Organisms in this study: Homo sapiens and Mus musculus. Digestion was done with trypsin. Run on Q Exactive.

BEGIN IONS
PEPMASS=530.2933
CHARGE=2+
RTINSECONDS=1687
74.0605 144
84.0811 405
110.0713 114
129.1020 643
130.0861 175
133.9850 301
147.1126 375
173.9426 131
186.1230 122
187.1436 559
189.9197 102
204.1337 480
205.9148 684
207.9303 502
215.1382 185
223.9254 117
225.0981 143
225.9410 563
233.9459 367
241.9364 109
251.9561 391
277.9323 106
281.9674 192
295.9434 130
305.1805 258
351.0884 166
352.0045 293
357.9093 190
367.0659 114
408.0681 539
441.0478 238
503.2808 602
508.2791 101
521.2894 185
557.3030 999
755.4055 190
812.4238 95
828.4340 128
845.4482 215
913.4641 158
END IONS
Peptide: TLARDPTTGK [99%]
Modifications: none; Chemical formula: C44H78N14O16; Calculated mass: 1058.5720 Da; Bonds covered: 5 of 9; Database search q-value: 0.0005; Observed mass: 1058.572 Da; Termini: one end was not made by the enzyme
Fragment assignments: {"a1": 74.0605, "K-NH3 immonium": 84.0811, "y1-H2O": 129.1020, "y1-NH3": 130.0861, "y1": 147.1126, "y2-H2O": 186.1230, "a2": 187.1436, "y2": 204.1337, "b2": 215.1382, "y3": 305.1805, "y5": 503.2808, "precursor-H2O^2+": 521.2894, "b5": 557.3030, "b7": 755.4055, "y8": 845.4482, "b9": 913.4641}